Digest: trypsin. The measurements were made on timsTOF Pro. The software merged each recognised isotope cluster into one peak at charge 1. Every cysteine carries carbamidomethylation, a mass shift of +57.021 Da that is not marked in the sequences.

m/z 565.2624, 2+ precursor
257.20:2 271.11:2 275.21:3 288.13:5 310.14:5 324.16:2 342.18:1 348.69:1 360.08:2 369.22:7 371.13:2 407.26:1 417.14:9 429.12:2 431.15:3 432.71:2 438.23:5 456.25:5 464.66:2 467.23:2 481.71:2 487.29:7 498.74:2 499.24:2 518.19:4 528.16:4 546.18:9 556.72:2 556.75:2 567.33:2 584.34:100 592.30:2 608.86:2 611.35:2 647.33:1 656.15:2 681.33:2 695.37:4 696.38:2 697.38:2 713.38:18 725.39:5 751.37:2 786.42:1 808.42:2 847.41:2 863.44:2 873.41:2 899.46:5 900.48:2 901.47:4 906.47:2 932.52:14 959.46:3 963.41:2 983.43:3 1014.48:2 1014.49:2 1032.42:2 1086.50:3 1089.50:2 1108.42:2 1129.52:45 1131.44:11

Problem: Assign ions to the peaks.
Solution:
mz,ion
275.21,y2
487.29,y4
584.34,y5
713.38,y6
899.46,y7
1014.49,y8
417.14,b3
546.18,b4
257.20,y2-H2O
695.37,y6-H2O
498.74,y8-H2O^2
499.24,y8-NH3^2
528.16,b4-H2O
556.75,p-NH3^2
310.14,int. PPD
438.23,int. PPDK

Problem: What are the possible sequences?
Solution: {"N(+0.98)DWEPPDKK": 0.99}

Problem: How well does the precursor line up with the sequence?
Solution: The calculated m/z comes out at 565.2617, for an error of +1.3 ppm.

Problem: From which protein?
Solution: Sorbin and SH3 domain-containing protein 1 (SORBS1, Q9BX66), residues 514 to 522.